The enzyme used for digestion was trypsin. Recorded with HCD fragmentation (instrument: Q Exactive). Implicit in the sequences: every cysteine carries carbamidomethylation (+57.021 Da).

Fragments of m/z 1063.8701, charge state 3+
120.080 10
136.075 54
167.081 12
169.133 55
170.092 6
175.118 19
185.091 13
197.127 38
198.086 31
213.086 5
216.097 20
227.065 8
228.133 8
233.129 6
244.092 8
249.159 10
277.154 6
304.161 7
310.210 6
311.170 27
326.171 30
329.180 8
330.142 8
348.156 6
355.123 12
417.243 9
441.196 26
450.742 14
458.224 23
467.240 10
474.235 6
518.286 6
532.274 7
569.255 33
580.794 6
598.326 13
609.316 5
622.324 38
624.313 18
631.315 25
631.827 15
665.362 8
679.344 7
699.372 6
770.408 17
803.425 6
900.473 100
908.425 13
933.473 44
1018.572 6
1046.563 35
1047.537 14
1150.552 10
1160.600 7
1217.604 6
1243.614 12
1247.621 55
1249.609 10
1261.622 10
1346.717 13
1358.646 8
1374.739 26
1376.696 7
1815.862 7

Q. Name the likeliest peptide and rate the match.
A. VNRLDTAYINTIPVEDQPSYPGDLTLER
Estimated confidence: firm, 99%

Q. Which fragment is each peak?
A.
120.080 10 ?
136.075 54 immonium Y
167.081 12 internal PS-H2O
169.133 55 internal PV-CO
170.092 6 ?
175.118 19 y1
185.091 13 internal PS
197.127 38 internal PV
198.086 31 internal NT-H2O
213.086 5 ?
216.097 20 internal NT
227.065 8 ?
228.133 8 internal IN
233.129 6 ?
244.092 8 internal DQ
249.159 10 internal YI-CO
277.154 6 internal YI
304.161 7 y2
310.210 6 internal IPV
311.170 27 internal INT-H2O
326.171 30 internal PVE
329.180 8 internal INT
330.142 8 internal PSY-H2O
348.156 6 internal PSY
355.123 12 ?
417.243 9 y3
441.196 26 internal PVED
450.742 14 y8²⁺
458.224 23 ?
467.240 10 b8²⁺
474.235 6 ?
518.286 6 y4
532.274 7 y9²⁺
569.255 33 internal PVEDQ
580.794 6 b10²⁺
598.326 13 b5
609.316 5 ?
622.324 38 b11-H2O²⁺
624.313 18 y11²⁺
631.315 25 ?
631.827 15 ?
665.362 8 ?
679.344 7 y12-H2O²⁺
699.372 6 b6
770.408 17 b7
803.425 6 y7
900.473 100 y8
908.425 13 y16²⁺
933.473 44 b8
1018.572 6 ?
1046.563 35 b9
1047.537 14 ?
1150.552 10 y10
1160.600 7 b10
1217.604 6 ?
1243.614 12 ?
1247.621 55 y11
1249.609 10 ?
1261.622 10 ?
1346.717 13 ?
1358.646 8 y12-NH3
1374.739 26 b12
1376.696 7 ?
1815.862 7 y16

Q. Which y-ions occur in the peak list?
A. y1, y2, y3, y4, y7, y8, y9, y10, y11 and y16.